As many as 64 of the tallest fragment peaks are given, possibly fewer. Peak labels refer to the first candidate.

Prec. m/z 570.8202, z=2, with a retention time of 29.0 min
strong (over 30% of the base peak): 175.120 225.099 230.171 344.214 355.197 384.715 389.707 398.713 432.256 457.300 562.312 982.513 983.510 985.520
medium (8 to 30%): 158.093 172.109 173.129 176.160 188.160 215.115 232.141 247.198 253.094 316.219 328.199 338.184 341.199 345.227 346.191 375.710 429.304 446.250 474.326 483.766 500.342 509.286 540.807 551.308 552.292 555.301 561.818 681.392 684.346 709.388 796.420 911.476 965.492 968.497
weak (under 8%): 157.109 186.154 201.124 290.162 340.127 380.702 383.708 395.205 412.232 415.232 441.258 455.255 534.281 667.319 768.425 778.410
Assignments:
175.120	y1 +R
232.141	y2 +G
345.227	y3 +L
432.256	y4 +S
684.346	y6 +DH
344.214	b1 +(tmt)-N
457.300	b2 +L
709.388	b4 +DH
355.197	b4²⁺
796.420	b5 +S
398.713	b5²⁺
455.255	b6²⁺ +L
483.766	b7²⁺ +G
157.109	y1-H2O
158.093	y1-NH3
215.115	y2-NH3
328.199	y3-NH3
415.232	y4-NH3
551.308	y5-H2O
552.292	y5-NH3
667.319	y6-NH3
555.301	b3-NH3
346.191	b4-H2O²⁺
778.410	b5-H2O
389.707	b5-H2O²⁺
446.250	b6-H2O²⁺
316.219	a1
429.304	a2
681.392	a4
768.425	a5
561.818	precursor-H2O²⁺
562.312	precursor-NH3²⁺
173.129	int. SL-CO
201.124	int. SL
225.099	int. HS
253.094	int. DH
338.184	int. HSL
340.127	int. DHS
395.205	int. HSLG
230.171	cleaved tag
Sequence: (tmt)-NLDHSLGR
Confidence: 0.99
PTMs: a TMT 6/10/11-plex tag on the N-terminus | Monoisotopic mass: 1139.6250 Da | Mass error: +0.7 ppm | Intensity explained: 73% | Cleavages seen: 6 of 7 | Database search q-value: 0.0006 | Source protein: Short stop, isoform H (shot, A1Z9J3) | Residues: 6233-6240 | Species: Drosophila melanogaster | Observed mass: 1139.626 Da | Order not shown by the fragments: D3-H4

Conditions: The sample material stems from Drosophila melanogaster. The sample: run type: fraction series; strain: w1118; material: thorax (skeletal muscle), male; mixed conditions: age 1 week and 8 weeks; fraction: 14. The peptides come from proteins digested with trypsin. Setup: Orbitrap Fusion, HCD.